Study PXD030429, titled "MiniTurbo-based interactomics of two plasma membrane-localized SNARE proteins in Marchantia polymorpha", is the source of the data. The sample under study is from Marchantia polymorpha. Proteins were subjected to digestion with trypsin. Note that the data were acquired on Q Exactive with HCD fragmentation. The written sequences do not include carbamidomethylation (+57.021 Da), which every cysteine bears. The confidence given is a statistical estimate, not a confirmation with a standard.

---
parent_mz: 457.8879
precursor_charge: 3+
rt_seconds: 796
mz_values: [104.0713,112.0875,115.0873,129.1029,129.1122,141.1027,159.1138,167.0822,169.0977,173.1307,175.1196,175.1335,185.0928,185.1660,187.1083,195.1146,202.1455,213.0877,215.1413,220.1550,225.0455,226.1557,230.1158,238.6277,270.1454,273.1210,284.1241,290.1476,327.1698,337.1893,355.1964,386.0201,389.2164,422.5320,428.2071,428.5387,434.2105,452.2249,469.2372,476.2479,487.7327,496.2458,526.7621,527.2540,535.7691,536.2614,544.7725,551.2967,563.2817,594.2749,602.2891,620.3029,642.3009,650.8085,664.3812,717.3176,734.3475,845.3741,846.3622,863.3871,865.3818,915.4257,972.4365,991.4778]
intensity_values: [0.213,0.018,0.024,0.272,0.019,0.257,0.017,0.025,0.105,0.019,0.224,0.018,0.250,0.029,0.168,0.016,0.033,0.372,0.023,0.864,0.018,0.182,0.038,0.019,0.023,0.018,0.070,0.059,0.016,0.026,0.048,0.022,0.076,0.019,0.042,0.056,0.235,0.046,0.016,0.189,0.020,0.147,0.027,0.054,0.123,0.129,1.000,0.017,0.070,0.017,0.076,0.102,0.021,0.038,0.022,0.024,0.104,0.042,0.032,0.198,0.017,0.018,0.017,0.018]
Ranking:
- APDPKENGSSVDR	99%
PTMs: none
Chemical formula: C55H90N18O23
Intensity explained: 70%
Neutral mass: 1370.642 Da
Ions assigned: R-NH3 immonium at 112.0875; a2 at 141.1027; internal SV-CO at 159.1138; b2 at 169.0977; y1 at 175.1196; internal PD-CO at 185.0928; internal SV at 187.1083; y3(2+) at 195.1146; internal PD at 213.0877; internal PK at 226.1557; y4-NH3(2+) at 230.1158; y4(2+) at 238.6277; y2-NH3 at 273.1210; b3 at 284.1241; y2 at 290.1476; internal PKE-H2O at 337.1893; internal PKE at 355.1964; y3 at 389.2164; y12(3+) at 434.2105; y4 at 476.2479; y9-NH3(2+) at 487.7327; y9(2+) at 496.2458; y10-H2O(2+) at 535.7691; y10-NH3(2+) at 536.2614; y10(2+) at 544.7725; y5 at 563.2817; y11(2+) at 602.2891; y6 at 620.3029; y12-NH3(2+) at 642.3009; y12(2+) at 650.8085; y7-NH3 at 717.3176; y7 at 734.3475; y8-H2O at 845.3741; y8-NH3 at 846.3622; y8 at 863.3871; y9 at 991.4778